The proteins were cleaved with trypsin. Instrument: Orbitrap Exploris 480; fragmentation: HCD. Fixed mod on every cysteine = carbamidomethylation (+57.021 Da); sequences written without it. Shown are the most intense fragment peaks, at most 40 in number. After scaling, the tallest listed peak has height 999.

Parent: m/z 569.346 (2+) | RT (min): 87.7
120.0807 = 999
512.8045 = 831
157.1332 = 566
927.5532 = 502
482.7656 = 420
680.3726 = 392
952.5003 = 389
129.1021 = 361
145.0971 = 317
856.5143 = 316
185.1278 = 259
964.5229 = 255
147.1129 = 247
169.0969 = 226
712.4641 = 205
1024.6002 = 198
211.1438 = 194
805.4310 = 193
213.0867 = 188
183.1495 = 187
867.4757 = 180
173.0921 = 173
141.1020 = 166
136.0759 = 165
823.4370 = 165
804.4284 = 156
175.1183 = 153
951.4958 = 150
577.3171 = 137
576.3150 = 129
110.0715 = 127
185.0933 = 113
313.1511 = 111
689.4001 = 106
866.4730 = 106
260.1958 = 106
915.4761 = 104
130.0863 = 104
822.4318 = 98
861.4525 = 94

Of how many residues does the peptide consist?
Peptide length = 11 residues.

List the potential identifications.
#1 IPAGSPILELK, firm

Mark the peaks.
y1-H2O 129.1021, y1-NH3 130.0863, y1 147.1129, a2 183.1495, b2 211.1438, y2 260.1958, PAGS internal 313.1511, y10++ 512.8045, y6 712.4641, y8 856.5143, y9 927.5532, y10 1024.6002

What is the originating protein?
ATP-binding component of ABC transporter (RL0517, Q1MLZ3, Rhizobium johnstonii), residues 23 to 33 (not unique: other genes encoding it, 14).

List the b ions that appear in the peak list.
b2.

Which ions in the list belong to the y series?
y1, y2, y6, y8, y9 and y10.

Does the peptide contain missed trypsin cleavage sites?
Missed sites: 0.